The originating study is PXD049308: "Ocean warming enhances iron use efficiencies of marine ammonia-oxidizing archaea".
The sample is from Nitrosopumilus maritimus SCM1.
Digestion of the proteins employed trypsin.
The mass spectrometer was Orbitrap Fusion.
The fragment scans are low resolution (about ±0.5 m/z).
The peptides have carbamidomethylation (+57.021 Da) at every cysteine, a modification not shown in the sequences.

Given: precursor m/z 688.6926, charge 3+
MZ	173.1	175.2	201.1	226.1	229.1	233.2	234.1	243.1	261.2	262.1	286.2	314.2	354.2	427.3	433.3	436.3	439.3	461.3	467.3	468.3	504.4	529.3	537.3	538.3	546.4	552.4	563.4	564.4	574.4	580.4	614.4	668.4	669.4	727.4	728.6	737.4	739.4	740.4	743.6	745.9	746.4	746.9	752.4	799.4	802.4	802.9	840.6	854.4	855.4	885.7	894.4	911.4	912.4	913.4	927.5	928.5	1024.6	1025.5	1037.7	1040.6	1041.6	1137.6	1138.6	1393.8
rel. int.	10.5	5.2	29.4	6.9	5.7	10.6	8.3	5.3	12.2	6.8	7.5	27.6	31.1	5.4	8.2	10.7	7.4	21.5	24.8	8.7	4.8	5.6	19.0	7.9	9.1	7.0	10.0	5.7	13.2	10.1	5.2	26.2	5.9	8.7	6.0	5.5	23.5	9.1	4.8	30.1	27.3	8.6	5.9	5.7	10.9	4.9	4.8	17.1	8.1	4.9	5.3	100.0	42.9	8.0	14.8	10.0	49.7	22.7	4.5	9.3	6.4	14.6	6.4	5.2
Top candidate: AELFLPGAQIIGDAMTFNR (0.99)
Molecular formula: C93H146N24O27S; Calculated monoisotopic mass: 2063.0510 Da; Precursor error: +2.4 ppm; Taxon: Nitrosopumilus maritimus; Observed mass: 2063.056 Da; Stretches of unproven order: A1-E2, G7-A8, F17-N18
Fragment ions: 175.2 y1; 436.3 y3; 537.3 y4; 668.4 y5; 739.4 y6; 854.4 y7; 911.4 y8; 1024.6 y9; 1137.6 y10; 1393.8 y13; 745.9 y14++; 802.4 y15++; 201.1 b2; 314.2 b3; 461.3 b4; 574.4 b5; 799.4 b8; 927.5 b9; 1040.6 b10; 894.4 y8-NH3; 173.1 a2; 286.2 a3; 433.3 a4; 546.4 a5; 538.3 y4 isotope; 669.4 y5 isotope; 740.4 y6 isotope; 855.4 y7 isotope; 912.4 y8 isotope; 928.5 b9 isotope; 1025.5 y9 isotope; 1041.6 b10 isotope; 1138.6 y10 isotope